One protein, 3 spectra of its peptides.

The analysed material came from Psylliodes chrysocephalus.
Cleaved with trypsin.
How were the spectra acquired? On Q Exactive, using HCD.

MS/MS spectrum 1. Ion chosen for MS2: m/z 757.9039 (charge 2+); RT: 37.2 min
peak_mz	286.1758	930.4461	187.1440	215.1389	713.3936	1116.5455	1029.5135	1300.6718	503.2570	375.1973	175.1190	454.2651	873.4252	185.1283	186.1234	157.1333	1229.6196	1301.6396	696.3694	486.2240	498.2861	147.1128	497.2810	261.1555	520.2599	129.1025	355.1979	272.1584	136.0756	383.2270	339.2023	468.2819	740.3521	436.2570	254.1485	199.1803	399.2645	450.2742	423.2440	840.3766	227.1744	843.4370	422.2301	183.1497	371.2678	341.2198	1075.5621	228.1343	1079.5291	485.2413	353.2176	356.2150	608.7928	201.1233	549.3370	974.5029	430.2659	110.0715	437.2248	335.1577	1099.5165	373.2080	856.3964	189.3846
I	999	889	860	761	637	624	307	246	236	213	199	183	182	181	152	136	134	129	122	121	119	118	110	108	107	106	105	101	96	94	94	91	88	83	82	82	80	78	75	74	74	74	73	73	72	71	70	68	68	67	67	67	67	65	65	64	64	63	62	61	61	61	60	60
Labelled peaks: y1 at 147.11 | y2 at 261.16 | y3 at 375.20 | y4 at 503.26 | y6 at 713.39 | y7 at 873.43 | y8 at 930.45 | y9 at 1029.51 | y10 at 1116.55 | y11 at 1229.62 | y12 at 1300.67 | b2 at 215.14 | b3 at 286.18 | b4 at 399.26 | y1-H2O at 129.10 | y6-NH3 at 696.37 | y7-NH3 at 856.40 | y10-NH3 at 1099.52 | b5-H2O at 468.28 | a2 at 187.14 | a4 at 371.27 | internal IA-CO at 157.13 | internal IA at 185.13 | internal LS at 201.12 | internal ALS-H2O at 254.15 | internal ALS at 272.16 | internal PIQ at 339.20
Proposed sequence: TIALSVGC[Carbamidomethyl]PIQNNK
Reliability: firm, 99%

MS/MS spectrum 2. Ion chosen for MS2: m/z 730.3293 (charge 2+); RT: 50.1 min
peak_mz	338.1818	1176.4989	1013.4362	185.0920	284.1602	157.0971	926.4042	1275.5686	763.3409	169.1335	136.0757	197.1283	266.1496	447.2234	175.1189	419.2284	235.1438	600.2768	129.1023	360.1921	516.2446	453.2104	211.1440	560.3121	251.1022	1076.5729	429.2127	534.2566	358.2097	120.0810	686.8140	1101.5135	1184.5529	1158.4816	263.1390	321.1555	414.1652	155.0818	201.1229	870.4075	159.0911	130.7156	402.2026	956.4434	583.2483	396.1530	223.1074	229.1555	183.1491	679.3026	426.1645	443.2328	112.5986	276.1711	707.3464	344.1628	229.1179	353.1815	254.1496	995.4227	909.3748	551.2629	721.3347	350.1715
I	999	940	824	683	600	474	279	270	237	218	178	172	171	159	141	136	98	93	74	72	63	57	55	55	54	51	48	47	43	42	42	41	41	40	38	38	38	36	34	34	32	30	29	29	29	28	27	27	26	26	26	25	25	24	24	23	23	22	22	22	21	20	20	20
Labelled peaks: y1 at 175.12 | y2 at 338.18 | y3 at 453.21 | y4 at 600.28 | y5 at 763.34 | y6 at 926.40 | y7 at 1013.44 | y8 at 1176.50 | y9 at 1275.57 | y10^2 at 686.81 | b2 at 185.09 | b3 at 284.16 | b4 at 447.22 | b5 at 534.26 | y2-NH3 at 321.16 | y4-NH3 at 583.25 | y6-NH3 at 909.37 | y7-H2O at 995.42 | y8-H2O at 1158.48 | b3-H2O at 266.15 | b4-H2O at 429.21 | b5-H2O at 516.24 | b6-H2O at 679.30 | a2 at 157.10 | a4 at 419.23 | internal PV-CO at 169.13 | internal PV at 197.13 | internal YS-CO at 223.11 | internal VY-CO at 235.14 | internal YS at 251.10 | internal VY at 263.14 | internal VYS at 350.17 | internal PVY at 360.19 | internal YSY-H2O at 396.15 | internal YSY at 414.17 | internal YFD at 426.16 | Imm-F at 120.08 | Imm-Y at 136.08
Proposed sequence: SPVYSYYFDYR
Reliability: firm, 99%

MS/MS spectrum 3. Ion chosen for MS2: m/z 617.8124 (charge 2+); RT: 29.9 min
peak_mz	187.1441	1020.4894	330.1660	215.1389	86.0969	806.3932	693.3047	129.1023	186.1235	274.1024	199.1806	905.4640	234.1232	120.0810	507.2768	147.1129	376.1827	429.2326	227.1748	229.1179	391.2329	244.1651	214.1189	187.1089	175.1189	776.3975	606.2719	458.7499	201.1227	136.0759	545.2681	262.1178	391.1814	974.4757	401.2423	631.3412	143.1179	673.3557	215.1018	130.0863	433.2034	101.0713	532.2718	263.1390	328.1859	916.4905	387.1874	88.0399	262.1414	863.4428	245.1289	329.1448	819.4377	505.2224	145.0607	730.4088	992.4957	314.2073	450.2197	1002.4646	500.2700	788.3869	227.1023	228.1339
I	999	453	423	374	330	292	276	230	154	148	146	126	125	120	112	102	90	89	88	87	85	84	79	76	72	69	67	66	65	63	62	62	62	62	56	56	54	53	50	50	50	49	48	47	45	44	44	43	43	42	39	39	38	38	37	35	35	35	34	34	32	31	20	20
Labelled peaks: y1 at 147.11 | y2 at 262.14 | y3 at 376.18 | y4 at 505.22 | y5 at 606.27 | y6 at 693.30 | y7 at 806.39 | y8 at 905.46 | y9 at 1020.49 | b2 at 215.14 | b3 at 330.17 | b4 at 429.23 | b7 at 730.41 | y1-H2O at 129.10 | y1-NH3 at 130.09 | y7-H2O at 788.39 | y9-H2O at 1002.46 | a2 at 187.14 | a4 at 401.24 | internal DV-CO at 187.11 | internal LS at 201.12 | internal DV at 215.10 | internal LD at 229.12 | internal LDV at 328.19 | Imm-L/I at 86.10 | Imm-D at 88.04
Proposed sequence: TLDVLSTENDK
Reliability: firm, 99%

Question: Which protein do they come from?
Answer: Carboxylic ester hydrolase (PSYICH_LOCUS2120, A0A9P0CIA8).

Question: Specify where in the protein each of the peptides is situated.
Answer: TIALSVGCPIQNNK (251-264), SPVYSYYFDYR (426-436), TLDVLSTENDK (466-476).

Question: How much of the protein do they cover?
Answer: 36 of the 555 residues, or 6%.